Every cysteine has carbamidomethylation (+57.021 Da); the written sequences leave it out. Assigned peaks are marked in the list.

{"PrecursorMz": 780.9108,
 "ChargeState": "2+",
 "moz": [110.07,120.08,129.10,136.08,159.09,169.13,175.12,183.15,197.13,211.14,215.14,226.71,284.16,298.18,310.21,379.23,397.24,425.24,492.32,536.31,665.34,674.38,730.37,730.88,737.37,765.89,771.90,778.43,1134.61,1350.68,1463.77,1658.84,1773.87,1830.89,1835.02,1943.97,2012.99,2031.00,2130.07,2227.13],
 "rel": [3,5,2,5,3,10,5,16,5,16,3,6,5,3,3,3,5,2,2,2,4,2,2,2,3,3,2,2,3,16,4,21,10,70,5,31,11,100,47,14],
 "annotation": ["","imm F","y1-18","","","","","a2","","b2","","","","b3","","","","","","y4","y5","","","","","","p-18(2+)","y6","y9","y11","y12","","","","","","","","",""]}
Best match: PLSENELLELFEK
Estimated confidence: highly likely, 95%
Modifications: none
Chemical formula: C71H113N15O24
Share of listed intensity explained: 17%
Bonds covered: 7 of 12
Neutral mass: 1559.807 Da
Stretches of unproven order: N5-L7, L10-K13

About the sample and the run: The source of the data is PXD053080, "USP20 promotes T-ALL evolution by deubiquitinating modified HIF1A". The sample was prepared from Homo sapiens. NP-40 lysis of USP20-Flag-overexpressing cells; anti-Flag or IgG immunoprecipitation with Protein A/G beads; tryptic digestion; nanoLC (EASY-nLC 1200, 25 cm C18, 90 min gradient) on an Orbitrap Exploris 480 with DDA HCD; MaxQuant search. Enzymatic digestion was performed using trypsin. MS/MS acquired on Orbitrap Exploris 480. Processing: isotope clusters collapsed and converted to charge 1; other peaks left as measured.